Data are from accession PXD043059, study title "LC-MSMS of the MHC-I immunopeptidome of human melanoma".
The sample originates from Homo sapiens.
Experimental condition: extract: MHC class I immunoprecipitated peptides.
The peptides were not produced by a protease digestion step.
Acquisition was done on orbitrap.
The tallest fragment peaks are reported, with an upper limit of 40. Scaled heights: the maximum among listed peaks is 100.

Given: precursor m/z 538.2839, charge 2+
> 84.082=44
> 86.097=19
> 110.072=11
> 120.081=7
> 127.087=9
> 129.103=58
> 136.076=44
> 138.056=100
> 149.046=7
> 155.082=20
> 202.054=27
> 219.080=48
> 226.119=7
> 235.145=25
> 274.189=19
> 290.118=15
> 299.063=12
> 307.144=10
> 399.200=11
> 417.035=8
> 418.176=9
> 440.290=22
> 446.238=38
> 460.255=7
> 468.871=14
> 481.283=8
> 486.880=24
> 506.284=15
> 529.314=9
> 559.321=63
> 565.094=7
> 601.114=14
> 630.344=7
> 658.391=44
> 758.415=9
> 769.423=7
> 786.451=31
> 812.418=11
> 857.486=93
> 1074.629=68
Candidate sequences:
  AM[+15.9949]AQVIGDRV 99%
Calculated mass: 1074.5492 Da | Error: +3.8 ppm | Source protein: N-acylethanolamine-hydrolyzing acid amidase (NAAA, Q02083)
Explained peaks: y2 274.189 | y4 446.238 | y5 559.321 | y6 658.391 | y7 786.451 | y8 857.486 | b2 219.080 | b3 290.118 | b4 418.176 | y7-NH3 769.423 | b2-CH4SO 155.082 | b3-CH4SO 226.119 | p-CH4SO 2+ 506.284 | L/I immonium 86.097